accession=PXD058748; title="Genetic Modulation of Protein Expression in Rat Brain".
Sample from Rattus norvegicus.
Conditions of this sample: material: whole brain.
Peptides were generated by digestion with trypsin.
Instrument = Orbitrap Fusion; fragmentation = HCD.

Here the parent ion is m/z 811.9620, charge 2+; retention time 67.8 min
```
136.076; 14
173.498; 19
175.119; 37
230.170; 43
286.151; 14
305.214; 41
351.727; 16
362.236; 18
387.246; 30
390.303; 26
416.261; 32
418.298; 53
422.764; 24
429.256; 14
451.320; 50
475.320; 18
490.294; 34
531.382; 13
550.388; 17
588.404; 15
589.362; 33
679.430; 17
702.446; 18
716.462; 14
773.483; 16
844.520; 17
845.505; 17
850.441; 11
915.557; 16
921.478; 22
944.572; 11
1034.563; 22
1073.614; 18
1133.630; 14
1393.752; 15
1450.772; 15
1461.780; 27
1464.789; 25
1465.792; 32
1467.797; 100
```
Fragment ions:
mz,ion
305.214,whole tag
175.119,y1
490.294,b2
589.362,b3
416.261,y3
921.478,y8
1034.563,y9
702.446,b4
362.236,b1
844.520,b6
915.557,b7
773.483,b5
136.076,immonium Y
286.151,y2-NH3
1133.630,y10
850.441,y7
Sequence: (+304.21)-GQVLAAAYELQR - 99%
Elemental formula: C66[13C]7H120N18[15N]2O21 | Error: -1.1 ppm | Matched intensity: 36% | Source protein: Spectrin beta chain, non-erythrocytic 2 (Sptbn2, Q9QWN8) | Protein positions: 1794-1805 | Order taken from the database: Y8-E9, L10-Q11
Another precursor seems to contribute: (+304.21)-IGLQEVEVK(+304.21) (2+, m/z 812.00): y1 451.320, b2 475.320, y2 550.388, b3 588.404, y3 679.430, b4 716.462, b5 845.505, b6 944.572, b7 1073.614